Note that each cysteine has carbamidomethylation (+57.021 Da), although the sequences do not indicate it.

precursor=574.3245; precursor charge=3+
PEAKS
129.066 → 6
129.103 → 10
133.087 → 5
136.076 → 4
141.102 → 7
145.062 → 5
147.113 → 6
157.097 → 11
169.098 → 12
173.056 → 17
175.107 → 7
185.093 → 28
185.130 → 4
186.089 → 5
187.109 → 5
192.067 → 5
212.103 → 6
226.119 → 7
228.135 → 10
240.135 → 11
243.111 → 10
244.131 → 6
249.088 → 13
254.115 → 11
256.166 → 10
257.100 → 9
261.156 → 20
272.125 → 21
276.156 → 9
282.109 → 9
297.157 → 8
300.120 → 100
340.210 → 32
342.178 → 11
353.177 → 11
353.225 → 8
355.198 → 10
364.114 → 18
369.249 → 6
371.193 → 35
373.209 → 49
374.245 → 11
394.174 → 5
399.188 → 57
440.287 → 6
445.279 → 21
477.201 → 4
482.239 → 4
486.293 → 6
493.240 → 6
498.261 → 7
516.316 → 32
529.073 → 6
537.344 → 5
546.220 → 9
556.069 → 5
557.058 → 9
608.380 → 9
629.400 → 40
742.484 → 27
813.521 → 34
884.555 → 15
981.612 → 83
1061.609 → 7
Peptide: (+27.99)-VGDVVGANPAAILAALNK (prob. 90%)
Modified residues: formylation on the N-terminus | Elemental formula: C76H129N21O24 | Monoisotopic mass: 1719.9519 Da | Precursor error: -0.2 ppm | Matched intensity: 71% | Bond coverage: 14 of 17 | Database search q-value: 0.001 | Protein match: Thioredoxin domain-containing protein (SMACR_04684, A0A8S8ZNI7) | Precursor neutral mass: 1719.952 Da | Stretches of unproven order: V1-G2, G6-N8
Explained peaks: 300.120 b3; 981.612 y10; 399.188 b4; 629.400 y6; 371.193 a4; 813.521 y8; 516.316 y5; 185.093 b2; 742.484 y7; 445.279 y4; 272.125 a3; 261.156 y2; 173.056 internal GD; 884.555 y9; 169.098 internal PA; 240.135 internal PAA; 374.245 y3; 157.097 a2; 342.178 internal VGAN; 243.111 internal GAN; 129.103 y1-H2O; 256.166 internal VVG; 228.135 internal LN; 282.109 b3-H2O; 141.102 internal PA-CO; 498.261 b5; 244.131 y2-NH3; 369.249 internal AAIL; 212.103 internal NP; 147.113 y1; 129.066 internal GA; 537.344 internal PAAILA; 145.062 internal GD-CO; 186.089 internal AN; 185.130 internal AI

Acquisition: Species of origin: Sordaria macrospora. Experimental condition: material: mycelium; medium: Sordaria Westergaard's medium with 50 nM biotin and 40 mg/L arginine; time: 4 days growth; treatment: biotin boost 10 µM, 30 min; extract: biotin affinity purification (Strep-Tactin). Peptides were generated by digestion with trypsin. Acquired on Q Exactive HF. Fragment m/z values are singly charged equivalents where a charge could be assigned, and as recorded otherwise.